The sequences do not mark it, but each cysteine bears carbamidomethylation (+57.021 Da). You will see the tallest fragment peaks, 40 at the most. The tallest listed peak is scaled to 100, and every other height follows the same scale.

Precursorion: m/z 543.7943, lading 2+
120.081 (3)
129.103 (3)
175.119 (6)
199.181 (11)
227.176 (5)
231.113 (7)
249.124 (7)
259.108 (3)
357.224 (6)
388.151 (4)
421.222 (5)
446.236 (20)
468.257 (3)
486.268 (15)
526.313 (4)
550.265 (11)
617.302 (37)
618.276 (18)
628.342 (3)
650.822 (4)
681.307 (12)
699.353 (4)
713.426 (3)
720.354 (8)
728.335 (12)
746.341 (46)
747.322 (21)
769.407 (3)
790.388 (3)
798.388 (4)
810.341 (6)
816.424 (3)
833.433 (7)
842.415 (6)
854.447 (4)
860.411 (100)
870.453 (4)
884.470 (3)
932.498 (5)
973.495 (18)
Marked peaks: y1 = 175.119, y4 = 446.236, y7 = 747.322, y8 = 860.411, y9 = 973.495, b2 = 227.176, a2 = 199.181
Likeliest peptide: IILEGDVGDR
Assignment confidence: secure, 99%
Elemental formula: C46H79N13O17 | Calculated monoisotopic mass: 1085.5717 Da | Intensity explained: 40% | Bond coverage: 5 of 9 | Residues the ladder does not order: E4-D6, V7-D9

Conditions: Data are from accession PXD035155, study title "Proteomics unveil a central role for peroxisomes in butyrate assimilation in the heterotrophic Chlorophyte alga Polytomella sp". Origin (species): Polytomella sp. SAG 198.80. Sample conditions: strain: SAG 198.80; material: cells; medium: HAP medium with acetate (1 gC/L); time: exponential growth phase. Digestion protease: trypsin. Measured on Q Exactive HF.